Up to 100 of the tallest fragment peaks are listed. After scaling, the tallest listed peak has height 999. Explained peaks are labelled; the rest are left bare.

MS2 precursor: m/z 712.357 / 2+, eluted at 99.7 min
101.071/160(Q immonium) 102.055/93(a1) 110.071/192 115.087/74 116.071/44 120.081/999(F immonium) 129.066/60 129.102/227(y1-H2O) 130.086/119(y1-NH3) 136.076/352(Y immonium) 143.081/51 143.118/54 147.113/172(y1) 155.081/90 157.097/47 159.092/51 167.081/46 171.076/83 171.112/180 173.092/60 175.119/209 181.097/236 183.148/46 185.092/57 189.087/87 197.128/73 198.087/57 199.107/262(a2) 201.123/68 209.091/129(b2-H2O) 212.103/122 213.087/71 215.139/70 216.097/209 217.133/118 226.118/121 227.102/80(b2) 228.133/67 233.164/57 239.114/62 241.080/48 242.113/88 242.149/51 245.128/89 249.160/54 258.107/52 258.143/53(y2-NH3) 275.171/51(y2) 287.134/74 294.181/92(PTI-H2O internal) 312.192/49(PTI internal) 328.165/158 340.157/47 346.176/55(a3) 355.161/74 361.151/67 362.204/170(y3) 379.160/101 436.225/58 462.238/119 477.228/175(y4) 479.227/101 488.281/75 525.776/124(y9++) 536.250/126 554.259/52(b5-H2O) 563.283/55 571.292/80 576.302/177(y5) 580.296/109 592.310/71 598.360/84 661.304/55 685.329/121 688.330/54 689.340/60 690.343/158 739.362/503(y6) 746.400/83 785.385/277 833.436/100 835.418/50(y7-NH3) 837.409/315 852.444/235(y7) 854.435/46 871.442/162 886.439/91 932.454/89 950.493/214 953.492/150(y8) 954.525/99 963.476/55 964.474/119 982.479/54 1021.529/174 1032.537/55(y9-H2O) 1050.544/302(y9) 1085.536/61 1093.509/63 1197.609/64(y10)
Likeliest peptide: EPFPTIYVDSQK (0.99)
Modifications: none
Molecular formula: C66H98N14O21
Share of listed intensity explained: 41%
Bond coverage: 10 of 11
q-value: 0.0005
Protein's organism: Mus musculus
Neutral mass: 1422.699 Da

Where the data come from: The sample derives from Mus musculus. Sample conditions: genotype: wild type. Proteolytic enzyme: trypsin. Fragmentation by HCD; spectra measured on Q Exactive Plus.